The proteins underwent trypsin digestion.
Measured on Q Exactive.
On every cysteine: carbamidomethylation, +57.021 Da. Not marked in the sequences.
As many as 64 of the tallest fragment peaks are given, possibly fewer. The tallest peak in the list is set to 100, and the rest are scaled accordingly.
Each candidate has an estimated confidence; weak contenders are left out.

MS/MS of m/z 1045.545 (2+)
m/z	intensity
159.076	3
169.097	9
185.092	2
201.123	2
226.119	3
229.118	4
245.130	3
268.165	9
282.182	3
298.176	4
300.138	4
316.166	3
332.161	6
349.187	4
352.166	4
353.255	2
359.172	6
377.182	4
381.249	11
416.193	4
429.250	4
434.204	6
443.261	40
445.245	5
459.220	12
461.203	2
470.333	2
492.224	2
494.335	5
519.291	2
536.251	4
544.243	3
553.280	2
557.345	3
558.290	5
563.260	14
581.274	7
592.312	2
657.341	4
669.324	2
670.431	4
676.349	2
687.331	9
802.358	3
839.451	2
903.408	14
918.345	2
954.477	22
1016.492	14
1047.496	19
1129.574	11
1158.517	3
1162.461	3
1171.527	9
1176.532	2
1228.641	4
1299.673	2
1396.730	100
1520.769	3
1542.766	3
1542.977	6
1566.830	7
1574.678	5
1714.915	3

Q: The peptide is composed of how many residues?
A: It contains 20 residues.

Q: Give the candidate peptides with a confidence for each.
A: SAAFFGIPAVIITDEDPQAK
Estimated probability: 99%

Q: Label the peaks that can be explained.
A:
y13 1396.730
y4 443.261
b6-H2O 563.260
y9 1016.492
y8 903.408
y10 1129.574
internal IPAV 381.249
internal GIP 268.165
internal PA 169.097
y6 687.331
y15 1566.830
b6 581.274
b4-H2O 359.172
internal PAVII 494.335
y5 558.290
internal FFG 352.166
b4 377.182
a4 349.187
y11 1228.641
b2 159.076
internal PQ 226.119
internal IPA 282.182
y7 802.358
y12 1299.673
y2-NH3 201.123
y6-H2O 669.324
a6 553.280
b7-H2O 676.349

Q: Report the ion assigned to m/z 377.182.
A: m/z 377.182 = b4; the first 4 residues (SAAF), charge 1+.